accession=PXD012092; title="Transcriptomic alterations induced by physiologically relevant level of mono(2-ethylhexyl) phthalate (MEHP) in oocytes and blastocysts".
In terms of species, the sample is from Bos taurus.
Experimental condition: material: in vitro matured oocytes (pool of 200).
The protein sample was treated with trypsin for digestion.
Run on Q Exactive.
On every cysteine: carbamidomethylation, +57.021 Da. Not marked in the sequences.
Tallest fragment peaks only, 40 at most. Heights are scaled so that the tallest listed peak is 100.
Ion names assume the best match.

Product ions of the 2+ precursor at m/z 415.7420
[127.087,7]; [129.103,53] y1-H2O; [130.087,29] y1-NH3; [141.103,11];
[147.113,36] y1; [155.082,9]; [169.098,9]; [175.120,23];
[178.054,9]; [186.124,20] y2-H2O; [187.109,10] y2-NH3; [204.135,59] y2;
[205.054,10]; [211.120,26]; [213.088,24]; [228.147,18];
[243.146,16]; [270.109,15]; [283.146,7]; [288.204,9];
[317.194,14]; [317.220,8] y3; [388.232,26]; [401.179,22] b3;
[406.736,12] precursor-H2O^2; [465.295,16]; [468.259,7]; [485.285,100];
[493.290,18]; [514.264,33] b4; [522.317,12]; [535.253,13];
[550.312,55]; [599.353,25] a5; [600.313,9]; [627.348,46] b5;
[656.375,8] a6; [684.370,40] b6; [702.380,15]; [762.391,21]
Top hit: ERDLLGK
Estimated confidence: probable, 95%
Modified residues: none | Monoisotopic mass: 829.4658 Da | Intensity explained: 45% | Protein: Extended synaptotagmin-1 (ESYT1, A0AAF6DMB5) | Protein's organism: Bos taurus | Precursor neutral mass: 829.469 Da | Residues whose order the peaks leave open: E1-D3